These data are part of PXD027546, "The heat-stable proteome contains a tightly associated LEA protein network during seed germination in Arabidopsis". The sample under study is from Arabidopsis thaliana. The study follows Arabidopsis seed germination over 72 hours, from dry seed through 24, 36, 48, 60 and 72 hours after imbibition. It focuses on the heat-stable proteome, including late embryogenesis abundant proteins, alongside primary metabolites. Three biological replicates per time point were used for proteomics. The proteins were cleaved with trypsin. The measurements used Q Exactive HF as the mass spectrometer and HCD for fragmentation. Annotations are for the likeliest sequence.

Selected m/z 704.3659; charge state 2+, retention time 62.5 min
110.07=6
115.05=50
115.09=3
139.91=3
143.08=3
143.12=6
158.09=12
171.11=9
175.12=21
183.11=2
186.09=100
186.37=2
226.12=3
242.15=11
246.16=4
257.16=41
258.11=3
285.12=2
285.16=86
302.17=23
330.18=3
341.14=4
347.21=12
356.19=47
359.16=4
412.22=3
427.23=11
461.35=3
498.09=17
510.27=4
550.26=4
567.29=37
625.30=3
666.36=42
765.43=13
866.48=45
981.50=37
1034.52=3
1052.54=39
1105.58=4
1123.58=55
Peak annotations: {"y1": 175.12, "y2": 246.16, "y3": 347.21, "y4": 510.27, "y5": 567.29, "y6": 666.36, "y7": 765.43, "y8": 866.48, "y9": 981.50, "y10": 1052.54, "y11": 1123.58, "b1": 115.05, "b2": 186.09, "b3": 285.16, "b4": 356.19, "b5": 427.23, "y3-17": 330.18, "y5-17": 550.26, "y10-18": 1034.52, "y11-18": 1105.58, "b7-18": 625.30, "a2": 158.09, "a3": 257.16, "int(AA-28)": 115.09, "int(AA)": 143.08, "int(AV-28)": 143.12, "int(AV)": 171.11, "int(AVA)": 242.15, "int(AADT)": 359.16}
Top hit: (+43.01)-AAVAADTVVGYTAR (90%)
PTMs: carbamylation on the N-terminus; Mass error: +1.3 ppm; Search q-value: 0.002